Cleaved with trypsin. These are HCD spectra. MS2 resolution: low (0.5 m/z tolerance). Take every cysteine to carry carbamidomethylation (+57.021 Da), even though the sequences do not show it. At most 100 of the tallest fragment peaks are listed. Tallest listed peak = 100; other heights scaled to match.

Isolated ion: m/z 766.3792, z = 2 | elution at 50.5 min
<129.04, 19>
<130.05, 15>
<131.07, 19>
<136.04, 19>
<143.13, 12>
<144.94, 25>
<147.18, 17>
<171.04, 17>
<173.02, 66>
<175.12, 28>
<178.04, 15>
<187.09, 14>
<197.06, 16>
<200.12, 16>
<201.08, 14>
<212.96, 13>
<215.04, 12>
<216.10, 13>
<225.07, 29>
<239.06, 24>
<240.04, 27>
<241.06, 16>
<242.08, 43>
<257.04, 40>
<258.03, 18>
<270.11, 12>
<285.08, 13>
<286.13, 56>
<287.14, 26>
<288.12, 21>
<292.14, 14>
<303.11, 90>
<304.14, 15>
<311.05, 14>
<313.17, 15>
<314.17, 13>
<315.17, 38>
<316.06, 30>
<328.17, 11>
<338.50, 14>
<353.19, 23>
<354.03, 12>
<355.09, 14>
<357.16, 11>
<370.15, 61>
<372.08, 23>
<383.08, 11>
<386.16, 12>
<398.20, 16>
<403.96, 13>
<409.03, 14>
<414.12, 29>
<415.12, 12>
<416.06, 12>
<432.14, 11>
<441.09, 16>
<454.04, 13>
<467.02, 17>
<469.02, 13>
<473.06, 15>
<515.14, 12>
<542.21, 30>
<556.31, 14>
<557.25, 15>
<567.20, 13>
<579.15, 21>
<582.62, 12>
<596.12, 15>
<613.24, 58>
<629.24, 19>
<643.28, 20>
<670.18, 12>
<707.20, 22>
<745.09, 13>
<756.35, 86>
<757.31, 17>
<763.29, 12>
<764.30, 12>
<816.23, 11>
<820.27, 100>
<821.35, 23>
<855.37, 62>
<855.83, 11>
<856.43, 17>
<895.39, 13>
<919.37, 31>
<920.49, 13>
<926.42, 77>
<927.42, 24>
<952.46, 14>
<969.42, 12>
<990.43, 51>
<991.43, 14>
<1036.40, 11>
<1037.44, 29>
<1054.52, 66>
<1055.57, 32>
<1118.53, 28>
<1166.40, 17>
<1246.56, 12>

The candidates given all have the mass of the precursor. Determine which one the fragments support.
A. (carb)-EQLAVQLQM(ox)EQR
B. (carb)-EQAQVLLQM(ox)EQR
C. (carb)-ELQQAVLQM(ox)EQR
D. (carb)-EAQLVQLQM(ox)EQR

Selected: C, (carb)-ELQQAVLQM(ox)EQR. b and y ions matched in the spectrum: 9 for A, 9 for B, 15 for C and 8 for D.

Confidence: good
Fragment annotation: [(175.12, "y1"), (303.11, "y2"), (432.14, "y3"), (579.15, "y4"), (707.20, "y5"), (820.27, "y6"), (919.37, "y7"), (990.43, "y8"), (1118.53, "y9"), (1246.56, "y10"), (173.02, "b1"), (286.13, "b2"), (414.12, "b3"), (542.21, "b4"), (613.24, "b5"), (285.08, "y2-H2O"), (596.12, "b5-NH3"), (144.94, "a1"), (386.16, "a3"), (821.35, "y6 iso1"), (920.49, "y7 iso1"), (991.43, "y8 iso1")]